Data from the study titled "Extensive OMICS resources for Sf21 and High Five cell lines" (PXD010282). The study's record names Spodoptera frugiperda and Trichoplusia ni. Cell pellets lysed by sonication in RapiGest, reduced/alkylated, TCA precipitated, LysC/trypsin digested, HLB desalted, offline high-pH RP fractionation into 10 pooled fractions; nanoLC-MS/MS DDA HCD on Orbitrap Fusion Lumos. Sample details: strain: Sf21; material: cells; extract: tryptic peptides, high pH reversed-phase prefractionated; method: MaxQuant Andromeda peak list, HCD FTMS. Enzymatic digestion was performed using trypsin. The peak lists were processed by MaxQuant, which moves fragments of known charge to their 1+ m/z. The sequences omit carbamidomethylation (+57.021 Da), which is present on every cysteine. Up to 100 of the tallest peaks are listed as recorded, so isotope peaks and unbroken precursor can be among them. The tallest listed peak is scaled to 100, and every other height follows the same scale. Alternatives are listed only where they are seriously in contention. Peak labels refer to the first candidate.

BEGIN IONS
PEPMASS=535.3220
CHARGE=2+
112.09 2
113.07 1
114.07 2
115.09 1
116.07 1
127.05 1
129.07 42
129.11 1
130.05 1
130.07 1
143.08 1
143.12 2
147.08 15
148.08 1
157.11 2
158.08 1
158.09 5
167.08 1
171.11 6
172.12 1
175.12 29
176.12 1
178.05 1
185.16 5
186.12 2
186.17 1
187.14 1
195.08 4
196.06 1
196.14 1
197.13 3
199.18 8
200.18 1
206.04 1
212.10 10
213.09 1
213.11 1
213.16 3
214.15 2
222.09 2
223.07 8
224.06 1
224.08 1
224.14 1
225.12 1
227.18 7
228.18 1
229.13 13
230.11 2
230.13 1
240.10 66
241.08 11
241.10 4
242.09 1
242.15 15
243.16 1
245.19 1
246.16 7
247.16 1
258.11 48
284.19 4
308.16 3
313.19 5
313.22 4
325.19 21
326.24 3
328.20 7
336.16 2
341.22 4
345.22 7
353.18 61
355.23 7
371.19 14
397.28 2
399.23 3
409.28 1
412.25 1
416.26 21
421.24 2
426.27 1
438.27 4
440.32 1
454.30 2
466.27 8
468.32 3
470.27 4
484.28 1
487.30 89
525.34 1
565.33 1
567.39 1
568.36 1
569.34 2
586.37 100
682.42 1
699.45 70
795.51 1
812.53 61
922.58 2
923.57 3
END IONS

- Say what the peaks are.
  175.12: y1 +R
246.16: y2 +A
345.22: y3 +V
416.26: y4 +A
487.30: y5 +A
586.37: y6 +V
699.45: y7 +L
812.53: y8 +L
258.11: b2 +EQ
371.19: b3 +L
484.28: b4 +L
157.11: y1-H2O
158.09: y1-NH3
229.13: y2-NH3
328.20: y3-NH3
399.23: y4-NH3
470.27: y5-NH3
569.34: y6-NH3
682.42: y7-NH3
795.51: y8-NH3
923.57: y9-NH3
240.10: b2-H2O
241.08: b2-NH3
353.18: b3-H2O
466.27: b4-H2O
565.33: b5-H2O
230.11: a2
115.09: internal AA-CO
143.08: internal AA
143.12: internal VA-CO
171.11: internal VA
185.16: internal LV-CO
199.18: internal LL-CO
213.16: internal LV
214.15: internal QL-CO
227.18: internal LL
242.15: internal QL
284.19: internal LVA
313.19: internal AAVA
326.24: internal LLV
341.22: internal VAAV
355.23: internal QLL
397.28: internal LLVA
454.30: internal QLLV
112.09: Imm-R-NH3
129.11: Imm-R
172.12: internal VA iso1
176.12: y1 iso1
186.17: internal LV-CO iso1
200.18: internal LL-CO iso1
228.18: internal LL iso1
230.13: y2-NH3 iso1
241.10: b2-H2O iso1
242.09: b2-NH3 iso1
243.16: internal QL iso1
247.16: y2 iso1

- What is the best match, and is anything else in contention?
  EQLLVAAVAR
Estimated confidence: 99%

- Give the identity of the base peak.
  Ion: y6. m/z: 586.37. Corresponds to the last 6 residues (VAAVAR), charge 1+.

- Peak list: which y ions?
  y1, y2, y3, y4, y5, y6, y7 and y8.